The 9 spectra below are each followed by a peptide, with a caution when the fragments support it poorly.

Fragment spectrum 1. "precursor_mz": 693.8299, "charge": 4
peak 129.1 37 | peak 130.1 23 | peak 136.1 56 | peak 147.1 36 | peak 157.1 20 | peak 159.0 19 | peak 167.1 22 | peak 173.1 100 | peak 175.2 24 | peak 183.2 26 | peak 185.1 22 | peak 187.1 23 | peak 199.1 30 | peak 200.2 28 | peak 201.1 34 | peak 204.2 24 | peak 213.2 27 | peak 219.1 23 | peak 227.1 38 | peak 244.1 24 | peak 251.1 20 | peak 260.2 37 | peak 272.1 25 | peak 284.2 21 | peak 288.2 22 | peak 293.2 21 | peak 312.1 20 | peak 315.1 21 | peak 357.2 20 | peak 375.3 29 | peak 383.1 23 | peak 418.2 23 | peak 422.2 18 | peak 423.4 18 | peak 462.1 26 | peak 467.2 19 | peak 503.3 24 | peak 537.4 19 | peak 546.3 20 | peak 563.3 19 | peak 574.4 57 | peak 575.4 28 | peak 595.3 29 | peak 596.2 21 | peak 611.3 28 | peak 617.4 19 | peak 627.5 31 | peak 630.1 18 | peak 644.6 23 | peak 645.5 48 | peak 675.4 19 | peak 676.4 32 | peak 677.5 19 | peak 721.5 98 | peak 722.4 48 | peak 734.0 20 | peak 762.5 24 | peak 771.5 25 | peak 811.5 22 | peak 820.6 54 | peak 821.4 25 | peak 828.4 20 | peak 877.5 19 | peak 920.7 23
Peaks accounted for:
- 147.1: y1
- 260.2: y2
- 375.3: y3
- 503.3: y4
- 574.4: y5
- 721.5: y6
- 820.6: y7
- 675.4: y12(2+)
- 201.1: b2
- 811.5: b7
- 920.7: b16(2+)
- 129.1: y1-18
- 357.2: y3-18
- 183.2: b2-18
- 173.1: a2
- 575.4: y5 13C
- 722.4: y6 13C
- 821.4: y7 13C
Plausible peptides:
- SLPELDRDKS(+79.97)DSETEGLVFAQDLK | 0.40
- SLPELDRDKSDS(+79.97)ETEGLVFAQDLK | 0.30
- S(+79.97)LPELDRDKSDSETEGLVFAQDLK | 0.15
- SLPELDRDKSDSET(+79.97)EGLVFAQDLK | 0.10
Positional isomers that this scan does not fully resolve.

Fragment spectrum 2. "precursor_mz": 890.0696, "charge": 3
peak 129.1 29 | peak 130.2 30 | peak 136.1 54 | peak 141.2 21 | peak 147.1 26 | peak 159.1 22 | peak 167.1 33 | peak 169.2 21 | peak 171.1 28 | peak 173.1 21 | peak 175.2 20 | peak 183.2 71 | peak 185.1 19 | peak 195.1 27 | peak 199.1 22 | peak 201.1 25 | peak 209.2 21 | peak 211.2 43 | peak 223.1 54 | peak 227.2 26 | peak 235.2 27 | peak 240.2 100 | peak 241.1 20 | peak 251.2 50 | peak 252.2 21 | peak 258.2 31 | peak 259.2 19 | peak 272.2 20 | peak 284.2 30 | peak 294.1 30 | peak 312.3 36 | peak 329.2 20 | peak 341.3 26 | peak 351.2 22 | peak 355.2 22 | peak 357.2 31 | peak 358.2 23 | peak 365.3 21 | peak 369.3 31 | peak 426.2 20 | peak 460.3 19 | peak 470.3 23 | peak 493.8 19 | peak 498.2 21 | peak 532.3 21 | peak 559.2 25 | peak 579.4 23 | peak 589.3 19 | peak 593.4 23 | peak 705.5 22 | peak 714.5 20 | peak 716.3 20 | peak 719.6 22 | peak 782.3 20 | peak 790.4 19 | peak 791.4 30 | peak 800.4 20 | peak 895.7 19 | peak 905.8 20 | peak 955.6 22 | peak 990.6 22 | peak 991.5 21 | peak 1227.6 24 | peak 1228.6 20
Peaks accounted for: nothing assigned
Plausible peptides: no peptide assigned

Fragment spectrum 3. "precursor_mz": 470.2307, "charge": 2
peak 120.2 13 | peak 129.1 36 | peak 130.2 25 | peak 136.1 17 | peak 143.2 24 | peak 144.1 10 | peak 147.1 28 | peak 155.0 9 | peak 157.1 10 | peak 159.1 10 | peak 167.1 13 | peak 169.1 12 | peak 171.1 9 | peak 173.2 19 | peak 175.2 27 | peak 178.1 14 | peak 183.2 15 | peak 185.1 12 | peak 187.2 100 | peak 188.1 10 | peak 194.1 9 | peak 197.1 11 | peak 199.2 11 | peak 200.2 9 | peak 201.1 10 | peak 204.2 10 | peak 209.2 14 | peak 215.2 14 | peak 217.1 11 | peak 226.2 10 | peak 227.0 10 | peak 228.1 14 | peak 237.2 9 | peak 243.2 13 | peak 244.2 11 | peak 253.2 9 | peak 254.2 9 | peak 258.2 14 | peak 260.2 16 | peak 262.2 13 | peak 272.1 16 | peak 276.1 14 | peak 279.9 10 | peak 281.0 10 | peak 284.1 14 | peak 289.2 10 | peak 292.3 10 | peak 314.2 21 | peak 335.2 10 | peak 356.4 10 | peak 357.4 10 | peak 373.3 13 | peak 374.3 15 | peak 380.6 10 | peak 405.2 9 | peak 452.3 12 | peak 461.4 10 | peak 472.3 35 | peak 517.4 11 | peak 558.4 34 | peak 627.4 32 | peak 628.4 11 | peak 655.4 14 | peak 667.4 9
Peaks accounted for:
- 147.1: y1
- 260.2: y2
- 374.3: y3
- 558.4: y5
- 215.2: b2
- 129.1: y1-18
- 243.2: y2-17
- 627.4: y6-98
- 197.1: b2-18
- 284.1: b3-98
- 187.2: a2
- 628.4: y6-98 13C
Plausible peptides:
- TLS(+79.97)PSNLK | 0.98

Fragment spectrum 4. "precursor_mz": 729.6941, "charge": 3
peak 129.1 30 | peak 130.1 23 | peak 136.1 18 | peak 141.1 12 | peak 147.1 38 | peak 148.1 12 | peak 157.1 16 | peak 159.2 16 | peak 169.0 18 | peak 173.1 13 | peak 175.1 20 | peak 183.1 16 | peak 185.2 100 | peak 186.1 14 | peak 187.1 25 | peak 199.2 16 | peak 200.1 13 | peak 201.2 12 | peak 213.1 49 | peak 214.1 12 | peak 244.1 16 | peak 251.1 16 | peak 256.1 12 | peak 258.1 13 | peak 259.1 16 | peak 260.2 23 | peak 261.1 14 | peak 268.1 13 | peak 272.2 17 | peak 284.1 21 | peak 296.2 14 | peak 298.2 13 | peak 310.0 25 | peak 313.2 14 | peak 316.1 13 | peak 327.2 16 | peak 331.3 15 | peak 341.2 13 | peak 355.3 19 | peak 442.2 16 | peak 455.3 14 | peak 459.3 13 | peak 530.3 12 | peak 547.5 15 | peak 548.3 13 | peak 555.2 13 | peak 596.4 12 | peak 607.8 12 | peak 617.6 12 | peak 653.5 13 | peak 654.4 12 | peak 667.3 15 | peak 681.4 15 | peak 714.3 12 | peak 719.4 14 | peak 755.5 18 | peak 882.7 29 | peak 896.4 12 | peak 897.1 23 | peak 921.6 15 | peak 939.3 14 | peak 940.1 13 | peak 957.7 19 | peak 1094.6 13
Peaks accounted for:
- 147.1: y1
- 260.2: y2
- 331.3: y3
- 459.3: y4
- 530.3: y5
- 714.3: y7
- 957.7: y9
- 1094.6: y10
- 719.4: y13(2+)
- 213.1: b2
- 547.5: b10(2+)
- 129.1: y1-18
- 882.7: y17-98(2+)
- 185.2: a2
- 298.2: a3
Plausible peptides:
- IVIT(+79.97)GDADIDHDQALAQAIK | 0.99

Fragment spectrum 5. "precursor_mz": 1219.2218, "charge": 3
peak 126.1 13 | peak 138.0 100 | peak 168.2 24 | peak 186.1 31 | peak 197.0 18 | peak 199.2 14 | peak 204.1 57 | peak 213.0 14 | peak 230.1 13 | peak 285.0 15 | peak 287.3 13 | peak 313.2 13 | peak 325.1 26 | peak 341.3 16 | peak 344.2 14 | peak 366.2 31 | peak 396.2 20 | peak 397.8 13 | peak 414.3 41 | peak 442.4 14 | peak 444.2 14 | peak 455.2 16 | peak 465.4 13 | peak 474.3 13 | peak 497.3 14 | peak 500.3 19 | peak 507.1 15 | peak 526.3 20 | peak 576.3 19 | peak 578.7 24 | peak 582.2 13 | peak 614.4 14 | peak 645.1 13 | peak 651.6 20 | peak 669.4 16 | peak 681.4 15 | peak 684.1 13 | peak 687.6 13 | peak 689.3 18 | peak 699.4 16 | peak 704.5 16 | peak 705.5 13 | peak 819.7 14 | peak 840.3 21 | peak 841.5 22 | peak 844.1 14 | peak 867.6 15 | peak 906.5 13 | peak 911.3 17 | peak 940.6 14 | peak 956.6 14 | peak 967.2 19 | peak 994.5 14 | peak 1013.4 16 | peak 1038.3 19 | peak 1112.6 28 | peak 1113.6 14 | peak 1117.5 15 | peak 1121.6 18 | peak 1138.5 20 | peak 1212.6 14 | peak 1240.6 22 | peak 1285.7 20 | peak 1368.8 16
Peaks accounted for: nothing assigned
Plausible peptides: unknown

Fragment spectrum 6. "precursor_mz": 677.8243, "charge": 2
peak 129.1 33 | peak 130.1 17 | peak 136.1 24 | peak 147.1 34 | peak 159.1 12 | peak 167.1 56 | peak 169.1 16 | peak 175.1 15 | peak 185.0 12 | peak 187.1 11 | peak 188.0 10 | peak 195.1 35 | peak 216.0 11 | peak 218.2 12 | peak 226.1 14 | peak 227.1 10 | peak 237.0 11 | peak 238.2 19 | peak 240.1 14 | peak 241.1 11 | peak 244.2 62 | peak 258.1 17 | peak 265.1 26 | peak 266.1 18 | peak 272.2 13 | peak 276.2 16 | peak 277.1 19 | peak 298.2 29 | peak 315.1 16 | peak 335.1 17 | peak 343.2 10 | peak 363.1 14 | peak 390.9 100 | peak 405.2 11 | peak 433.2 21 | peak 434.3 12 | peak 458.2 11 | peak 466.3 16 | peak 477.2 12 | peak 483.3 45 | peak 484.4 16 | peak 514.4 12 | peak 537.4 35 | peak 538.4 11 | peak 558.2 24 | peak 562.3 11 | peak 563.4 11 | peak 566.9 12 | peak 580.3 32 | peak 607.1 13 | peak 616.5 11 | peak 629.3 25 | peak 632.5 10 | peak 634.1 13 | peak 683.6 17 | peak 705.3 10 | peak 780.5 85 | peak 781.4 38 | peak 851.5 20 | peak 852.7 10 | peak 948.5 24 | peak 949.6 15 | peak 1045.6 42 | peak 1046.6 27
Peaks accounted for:
- 147.1: y1
- 244.2: y2
- 315.1: y3
- 483.3: y5
- 780.5: y8
- 390.9: y8(2+)
- 851.5: y9
- 948.5: y10
- 240.1: b3
- 129.1: y1-18
- 226.1: y2-18
- 298.2: y3-17
- 477.2: b6-98
- 484.4: y5 13C
- 781.4: y8 13C
- 949.6: y10 13C
Plausible peptides:
- AAPS(+79.97)PAPAEPAAPK | 0.99

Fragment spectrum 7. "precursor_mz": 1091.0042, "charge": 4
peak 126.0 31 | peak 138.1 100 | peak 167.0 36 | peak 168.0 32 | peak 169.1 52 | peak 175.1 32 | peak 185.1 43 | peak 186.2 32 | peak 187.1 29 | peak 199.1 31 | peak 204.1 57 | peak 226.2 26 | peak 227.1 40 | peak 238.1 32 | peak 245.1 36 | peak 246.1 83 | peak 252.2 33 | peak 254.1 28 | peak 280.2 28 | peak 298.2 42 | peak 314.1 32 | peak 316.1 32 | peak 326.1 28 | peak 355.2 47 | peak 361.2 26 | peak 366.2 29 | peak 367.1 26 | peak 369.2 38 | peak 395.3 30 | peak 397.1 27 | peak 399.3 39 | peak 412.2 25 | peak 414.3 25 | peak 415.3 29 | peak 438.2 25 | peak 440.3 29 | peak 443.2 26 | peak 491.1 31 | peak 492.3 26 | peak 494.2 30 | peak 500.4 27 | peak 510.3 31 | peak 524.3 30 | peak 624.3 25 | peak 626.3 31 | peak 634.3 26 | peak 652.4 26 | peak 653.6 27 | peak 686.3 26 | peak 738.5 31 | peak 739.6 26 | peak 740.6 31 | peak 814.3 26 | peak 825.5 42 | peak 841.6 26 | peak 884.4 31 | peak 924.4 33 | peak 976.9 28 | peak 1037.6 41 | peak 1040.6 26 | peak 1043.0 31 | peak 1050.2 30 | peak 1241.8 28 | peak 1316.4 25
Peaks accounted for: nothing assigned
Plausible peptides: no reliable match

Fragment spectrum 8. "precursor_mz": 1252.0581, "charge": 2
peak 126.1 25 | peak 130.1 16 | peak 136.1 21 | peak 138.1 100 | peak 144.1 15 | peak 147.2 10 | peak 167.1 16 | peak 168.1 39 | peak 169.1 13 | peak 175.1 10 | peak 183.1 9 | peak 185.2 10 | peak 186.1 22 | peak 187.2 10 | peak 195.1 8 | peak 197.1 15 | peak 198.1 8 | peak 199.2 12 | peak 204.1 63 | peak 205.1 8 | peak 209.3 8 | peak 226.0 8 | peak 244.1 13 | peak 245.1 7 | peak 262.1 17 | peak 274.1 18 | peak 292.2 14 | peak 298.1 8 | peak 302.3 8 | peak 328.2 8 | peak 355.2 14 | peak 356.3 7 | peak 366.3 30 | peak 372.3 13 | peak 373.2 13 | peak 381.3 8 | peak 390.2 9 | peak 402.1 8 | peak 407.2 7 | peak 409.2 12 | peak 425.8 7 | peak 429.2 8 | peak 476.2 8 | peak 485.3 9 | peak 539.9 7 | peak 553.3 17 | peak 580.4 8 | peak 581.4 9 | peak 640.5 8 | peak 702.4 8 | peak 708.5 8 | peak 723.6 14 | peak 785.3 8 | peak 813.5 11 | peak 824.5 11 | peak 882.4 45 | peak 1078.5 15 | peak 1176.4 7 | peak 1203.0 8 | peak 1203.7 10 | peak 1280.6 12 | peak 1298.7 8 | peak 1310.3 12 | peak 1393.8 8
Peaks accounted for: nothing assigned
Plausible peptides: none found

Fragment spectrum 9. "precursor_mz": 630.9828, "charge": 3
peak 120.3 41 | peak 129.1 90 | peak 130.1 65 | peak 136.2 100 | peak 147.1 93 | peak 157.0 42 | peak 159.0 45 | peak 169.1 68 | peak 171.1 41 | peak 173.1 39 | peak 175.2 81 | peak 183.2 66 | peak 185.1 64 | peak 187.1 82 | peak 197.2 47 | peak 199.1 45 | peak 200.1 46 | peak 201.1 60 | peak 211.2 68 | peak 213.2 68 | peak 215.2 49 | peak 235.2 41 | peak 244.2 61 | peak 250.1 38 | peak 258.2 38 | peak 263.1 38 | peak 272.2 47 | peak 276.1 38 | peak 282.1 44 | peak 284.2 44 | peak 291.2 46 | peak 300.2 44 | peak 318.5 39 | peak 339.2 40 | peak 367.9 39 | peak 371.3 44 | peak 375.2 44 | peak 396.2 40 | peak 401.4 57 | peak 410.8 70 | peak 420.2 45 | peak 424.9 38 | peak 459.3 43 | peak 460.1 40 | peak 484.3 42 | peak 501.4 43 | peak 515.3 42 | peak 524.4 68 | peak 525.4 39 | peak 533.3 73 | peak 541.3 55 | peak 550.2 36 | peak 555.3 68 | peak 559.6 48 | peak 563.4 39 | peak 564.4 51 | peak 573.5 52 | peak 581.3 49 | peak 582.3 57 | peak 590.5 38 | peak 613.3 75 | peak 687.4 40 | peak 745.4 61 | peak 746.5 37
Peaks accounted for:
- 147.1: y1
- 291.2: y3
- 420.2: y4
- 533.3: y5
- 745.4: y7
- 524.4: b9(2+)
- 746.5: y7 13C
Plausible peptides:
- S(+79.97)RTHDGLAEVLVLEGSK | 0.70
- SRT(+79.97)HDGLAEVLVLEGSK | 0.30
Positional isomers that this scan does not fully resolve.

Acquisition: The sample was obtained from Mus musculus. Measurements were performed with Orbitrap Fusion Lumos as the instrument. Fragment tolerance: 0.5 m/z.